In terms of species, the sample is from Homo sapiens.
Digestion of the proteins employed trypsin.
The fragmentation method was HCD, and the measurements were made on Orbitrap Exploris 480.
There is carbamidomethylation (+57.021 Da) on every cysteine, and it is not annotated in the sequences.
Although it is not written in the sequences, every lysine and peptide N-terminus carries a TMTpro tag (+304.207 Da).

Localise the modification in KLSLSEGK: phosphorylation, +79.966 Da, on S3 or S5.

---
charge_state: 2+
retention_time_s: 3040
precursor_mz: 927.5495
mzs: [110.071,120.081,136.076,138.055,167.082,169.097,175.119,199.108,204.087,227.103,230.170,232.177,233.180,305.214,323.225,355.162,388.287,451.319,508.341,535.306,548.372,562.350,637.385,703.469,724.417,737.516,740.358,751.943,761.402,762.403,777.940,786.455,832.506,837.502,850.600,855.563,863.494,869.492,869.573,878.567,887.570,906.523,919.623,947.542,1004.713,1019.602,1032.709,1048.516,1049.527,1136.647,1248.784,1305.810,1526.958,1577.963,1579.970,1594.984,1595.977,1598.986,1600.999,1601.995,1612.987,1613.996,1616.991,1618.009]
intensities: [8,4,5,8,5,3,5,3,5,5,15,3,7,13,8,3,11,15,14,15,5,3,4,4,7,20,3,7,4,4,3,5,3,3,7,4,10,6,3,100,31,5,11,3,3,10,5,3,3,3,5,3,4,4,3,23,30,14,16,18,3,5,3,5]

Putting the modification on S3 matches y4 at 724.417 and y5 at 837.502; putting it on S5 does not. Localized to S3: KLS(ph)LSEGK.

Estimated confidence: secure, 99%
Assignments:
305.214: whole tag
451.319: y1
508.341: y2
637.385: y3
724.417: y4
737.516: b1
837.502: y5
850.600: b2
878.567: precursor-H3PO4++
906.523: y6-H3PO4
919.623: b3-H3PO4
1019.602: y7-H3PO4
1032.709: b4-H3PO4
1248.784: b6-H3PO4
1305.810: b7-H3PO4